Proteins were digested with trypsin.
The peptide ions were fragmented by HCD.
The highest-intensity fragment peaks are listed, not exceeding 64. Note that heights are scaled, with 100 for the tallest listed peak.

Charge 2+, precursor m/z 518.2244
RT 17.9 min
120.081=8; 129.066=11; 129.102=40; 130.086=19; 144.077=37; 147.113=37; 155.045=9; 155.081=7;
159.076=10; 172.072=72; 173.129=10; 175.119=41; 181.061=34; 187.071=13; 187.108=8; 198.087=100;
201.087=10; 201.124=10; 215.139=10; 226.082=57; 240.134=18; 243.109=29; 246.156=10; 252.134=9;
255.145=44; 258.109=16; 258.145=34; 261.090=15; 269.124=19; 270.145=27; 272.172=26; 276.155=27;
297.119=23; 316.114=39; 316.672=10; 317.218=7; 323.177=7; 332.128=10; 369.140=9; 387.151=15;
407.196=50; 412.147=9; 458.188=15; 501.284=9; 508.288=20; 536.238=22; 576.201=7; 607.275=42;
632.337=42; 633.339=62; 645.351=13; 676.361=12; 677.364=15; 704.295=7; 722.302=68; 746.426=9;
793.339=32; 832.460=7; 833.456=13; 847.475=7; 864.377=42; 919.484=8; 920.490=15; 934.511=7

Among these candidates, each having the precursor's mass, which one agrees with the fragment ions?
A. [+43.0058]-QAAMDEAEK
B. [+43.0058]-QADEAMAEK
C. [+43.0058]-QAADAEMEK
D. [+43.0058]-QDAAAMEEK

C

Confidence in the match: firm, 99%
Labelled peaks:
y1-H2O 129.102
y1-NH3 130.086
a1 144.077
y1 147.113
internal AD-CO 159.076
b1 172.072
internal AD 187.071
internal AE 201.087
b2-NH3 226.082
b2 243.109
internal AAD 258.109
y2-H2O 258.145
internal EM 261.090
y2 276.155
b3-NH3 297.119
internal DAE 316.114
internal AEM 332.128
internal ADAE 387.151
y3 407.196
b4-NH3 412.147
y4 536.238
y5 607.275
y6-H2O 704.295
y6 722.302
y7 793.339
y8 864.377